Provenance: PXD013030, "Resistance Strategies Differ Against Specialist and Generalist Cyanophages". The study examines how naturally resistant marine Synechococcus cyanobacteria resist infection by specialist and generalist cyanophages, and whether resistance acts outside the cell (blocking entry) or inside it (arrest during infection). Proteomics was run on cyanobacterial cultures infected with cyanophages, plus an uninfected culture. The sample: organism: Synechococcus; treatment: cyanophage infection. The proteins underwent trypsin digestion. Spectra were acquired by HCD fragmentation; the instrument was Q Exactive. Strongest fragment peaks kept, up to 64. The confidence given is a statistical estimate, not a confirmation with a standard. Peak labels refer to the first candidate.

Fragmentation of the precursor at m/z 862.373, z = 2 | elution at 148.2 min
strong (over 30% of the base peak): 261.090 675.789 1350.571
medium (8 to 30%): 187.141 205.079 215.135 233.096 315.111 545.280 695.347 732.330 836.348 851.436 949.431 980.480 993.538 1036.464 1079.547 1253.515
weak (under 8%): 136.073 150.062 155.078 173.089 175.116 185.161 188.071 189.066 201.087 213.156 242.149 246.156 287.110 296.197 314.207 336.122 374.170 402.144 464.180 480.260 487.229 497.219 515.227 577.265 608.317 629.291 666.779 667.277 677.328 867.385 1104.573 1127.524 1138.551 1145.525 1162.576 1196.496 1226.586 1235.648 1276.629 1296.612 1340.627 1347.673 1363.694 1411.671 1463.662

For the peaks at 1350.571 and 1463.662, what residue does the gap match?
Here the gap is 113.091, a match for leucine or isoleucine (L/I) with its residue mass of 113.084.

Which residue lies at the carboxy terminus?
Arginine, R.

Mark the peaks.
175.116	y1 +R
246.156	y2 +A
545.280	y5 +GNQ
836.348	y7 +C[Carbamidomethyl]M
949.431	y8 +L
1036.464	y9 +S
1196.496	y10 +C[Carbamidomethyl]
1253.515	y11 +G
1350.571	y12 +P
675.789	y12 2+
1463.662	y13 +L
732.330	y13 2+
261.090	b2 +ME
374.170	b3 +L
666.779	y12-H2O 2+
667.277	y12-NH3 2+
233.096	a2
315.111	internal PGC[Carbamidomethyl]
402.144	internal PGC[Carbamidomethyl]S
515.227	internal PGC[Carbamidomethyl]SL

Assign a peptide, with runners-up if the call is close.
MELPGC[Carbamidomethyl]SLC[Carbamidomethyl]MGNQAR
Assignment confidence: 0.99
Competing matches: -
Probably mixed in: TLVANM[Oxidation]VEGVSQGFTR (2+, m/z 862.94): b3 314.207, y4 480.260, y5 608.317, y6 695.347, y8 851.436, y9 980.480, y10 1079.547, y11 1226.586, y12 1340.627, y13 1411.671